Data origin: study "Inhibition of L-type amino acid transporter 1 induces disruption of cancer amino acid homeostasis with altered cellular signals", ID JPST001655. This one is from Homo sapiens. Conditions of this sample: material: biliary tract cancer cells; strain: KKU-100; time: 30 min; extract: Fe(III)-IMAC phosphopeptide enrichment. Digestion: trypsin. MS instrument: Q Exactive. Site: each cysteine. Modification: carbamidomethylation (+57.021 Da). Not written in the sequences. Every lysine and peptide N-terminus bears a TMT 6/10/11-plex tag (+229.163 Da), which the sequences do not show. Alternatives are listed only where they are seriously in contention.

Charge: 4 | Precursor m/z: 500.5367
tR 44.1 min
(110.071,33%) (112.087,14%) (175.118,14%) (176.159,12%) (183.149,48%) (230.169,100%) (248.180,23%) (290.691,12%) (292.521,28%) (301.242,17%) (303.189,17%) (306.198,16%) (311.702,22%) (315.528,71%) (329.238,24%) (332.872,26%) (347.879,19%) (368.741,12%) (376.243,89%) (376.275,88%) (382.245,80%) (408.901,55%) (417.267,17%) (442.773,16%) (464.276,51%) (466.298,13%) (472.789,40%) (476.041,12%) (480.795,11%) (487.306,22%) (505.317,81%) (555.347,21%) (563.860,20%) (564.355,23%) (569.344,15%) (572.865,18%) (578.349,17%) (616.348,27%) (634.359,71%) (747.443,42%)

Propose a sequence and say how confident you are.
VHRPRS(+79.97)PILEEK (very high)

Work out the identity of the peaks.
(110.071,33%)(immonium H) (112.087,14%)(immonium R-NH3) (175.118,14%)(?) (176.159,12%)(?) (183.149,48%)(?) (230.169,100%)(tag ion) (248.180,23%)(?) (290.691,12%)(?) (292.521,28%)(b_5^3) (301.242,17%)(a_1) (303.189,17%)(b_3-NH3^2) (306.198,16%)(?) (311.702,22%)(b_3^2) (315.528,71%)(?) (329.238,24%)(b_1) (332.872,26%)(?) (347.879,19%)(?) (368.741,12%)(?) (376.243,89%)(?) (376.275,88%)(y_1) (382.245,80%)(?) (408.901,55%)(?) (417.267,17%)(?) (442.773,16%)(?) (464.276,51%)(?) (466.298,13%)(b_2) (472.789,40%)(b_6-H3PO4^2) (476.041,12%)(precursor-H3PO4^4) (480.795,11%)(?) (487.306,22%)(y_2-H2O) (505.317,81%)(y_2) (555.347,21%)(?) (563.860,20%)(?) (564.355,23%)(?) (569.344,15%)(?) (572.865,18%)(?) (578.349,17%)(?) (616.348,27%)(y_3-H2O) (634.359,71%)(y_3) (747.443,42%)(y_4)